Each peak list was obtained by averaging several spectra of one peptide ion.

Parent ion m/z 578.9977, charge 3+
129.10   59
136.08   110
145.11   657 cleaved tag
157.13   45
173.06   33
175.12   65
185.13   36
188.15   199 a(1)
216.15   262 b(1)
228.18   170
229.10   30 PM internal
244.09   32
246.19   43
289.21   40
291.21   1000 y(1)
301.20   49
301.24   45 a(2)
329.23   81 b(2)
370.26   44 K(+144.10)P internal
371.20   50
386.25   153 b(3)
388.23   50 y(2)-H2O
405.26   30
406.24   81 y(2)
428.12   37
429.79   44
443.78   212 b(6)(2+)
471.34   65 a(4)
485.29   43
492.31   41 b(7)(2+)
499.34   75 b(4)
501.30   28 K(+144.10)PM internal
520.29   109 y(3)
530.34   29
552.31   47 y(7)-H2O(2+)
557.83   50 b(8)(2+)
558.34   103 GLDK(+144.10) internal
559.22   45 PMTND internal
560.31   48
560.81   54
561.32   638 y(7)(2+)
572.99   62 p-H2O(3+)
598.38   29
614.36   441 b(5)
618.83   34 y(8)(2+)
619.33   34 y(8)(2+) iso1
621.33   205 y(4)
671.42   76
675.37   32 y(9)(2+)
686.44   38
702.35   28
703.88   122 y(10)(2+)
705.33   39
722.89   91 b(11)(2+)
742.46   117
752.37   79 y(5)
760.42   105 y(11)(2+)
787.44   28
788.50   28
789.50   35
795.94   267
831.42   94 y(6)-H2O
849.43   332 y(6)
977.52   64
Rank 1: (+144.10)-ALGLDK(+144.10)PMTNDK(+144.10), probability 0.99
Molecular formula: C67[13C]9H131N18[15N]3O22S
Monoisotopic mass: 1733.9711 Da
Cleavages seen: 11 of 11
Order not shown by the fragments: none

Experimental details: In terms of species, the sample is from Plasmodium falciparum. The spectra were recorded with HCD fragmentation.